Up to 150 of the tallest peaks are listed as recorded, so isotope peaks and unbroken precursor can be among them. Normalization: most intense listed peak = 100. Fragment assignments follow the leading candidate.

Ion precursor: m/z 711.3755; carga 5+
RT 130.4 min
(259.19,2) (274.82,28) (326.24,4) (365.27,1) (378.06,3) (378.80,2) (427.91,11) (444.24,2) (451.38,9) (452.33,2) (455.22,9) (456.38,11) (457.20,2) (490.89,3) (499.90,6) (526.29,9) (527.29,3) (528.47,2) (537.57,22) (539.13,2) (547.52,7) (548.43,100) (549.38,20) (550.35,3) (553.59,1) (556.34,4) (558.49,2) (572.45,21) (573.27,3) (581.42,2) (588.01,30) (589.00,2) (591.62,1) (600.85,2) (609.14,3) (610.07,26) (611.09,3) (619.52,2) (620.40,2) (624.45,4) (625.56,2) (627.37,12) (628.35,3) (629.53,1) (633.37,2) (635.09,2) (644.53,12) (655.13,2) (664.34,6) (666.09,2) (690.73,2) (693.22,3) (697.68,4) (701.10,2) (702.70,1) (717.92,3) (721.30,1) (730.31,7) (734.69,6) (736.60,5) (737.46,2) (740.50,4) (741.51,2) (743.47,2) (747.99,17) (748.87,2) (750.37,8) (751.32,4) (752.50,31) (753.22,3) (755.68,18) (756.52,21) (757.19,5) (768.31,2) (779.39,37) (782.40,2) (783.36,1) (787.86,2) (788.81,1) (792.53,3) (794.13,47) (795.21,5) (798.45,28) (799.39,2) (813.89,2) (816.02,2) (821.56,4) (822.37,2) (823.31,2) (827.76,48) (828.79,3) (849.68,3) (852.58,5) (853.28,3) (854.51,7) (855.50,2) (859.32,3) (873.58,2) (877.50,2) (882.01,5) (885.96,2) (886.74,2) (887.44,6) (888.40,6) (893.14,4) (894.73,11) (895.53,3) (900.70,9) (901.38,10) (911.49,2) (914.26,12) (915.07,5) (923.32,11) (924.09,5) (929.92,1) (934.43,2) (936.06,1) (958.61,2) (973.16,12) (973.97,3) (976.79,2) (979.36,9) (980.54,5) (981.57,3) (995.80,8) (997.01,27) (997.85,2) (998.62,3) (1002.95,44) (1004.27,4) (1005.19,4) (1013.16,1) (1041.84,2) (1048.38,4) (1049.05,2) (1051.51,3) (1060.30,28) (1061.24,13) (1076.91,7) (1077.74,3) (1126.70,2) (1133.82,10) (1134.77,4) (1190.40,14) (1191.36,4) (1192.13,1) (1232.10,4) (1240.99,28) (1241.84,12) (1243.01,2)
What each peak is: 451.38: y1 +K(tmtpro), 548.43: y2 +P, 274.82: y2++, 619.52: y3 +A, 537.57: y7++, 588.01: y8++ +T, 644.53: y9++ +L, 779.39: y17+++, 798.45: y18+++ +G, 900.70: y21+++ +GSY, 624.45: b3 +(tmtpro)-ATF, 755.68: b4 +M, 854.51: b5 +V, 427.91: b5++, 456.38: b6++ +G, 998.62: b7 +S, 914.26: b14++, 1133.82: b17++ +YEF, 1190.40: b18++ +L, 1240.99: b19++ +T, 958.61: y6-H2O, 1060.30: b16++ or y25+++, 452.33: y1 isotope, 549.38: y2 isotope, 625.56: b3 isotope, 855.50: b5 isotope
Call: (tmtpro)-ATFMVGSYGPRPEEYEFLTPVEEAPK(tmtpro) [firm]
Precursor error: +7.5 ppm
Backbone bonds with an ion: 14 of 25
Order taken from the database: A1-F3, P10-E14, Y15-F17, P20-E23

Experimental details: The sample was prepared from Homo sapiens. Sample details: strain: Ramos; material: cells. The sample was digested using trypsin. Precursors were fragmented using CID. Fragment tolerance: 0.5 m/z.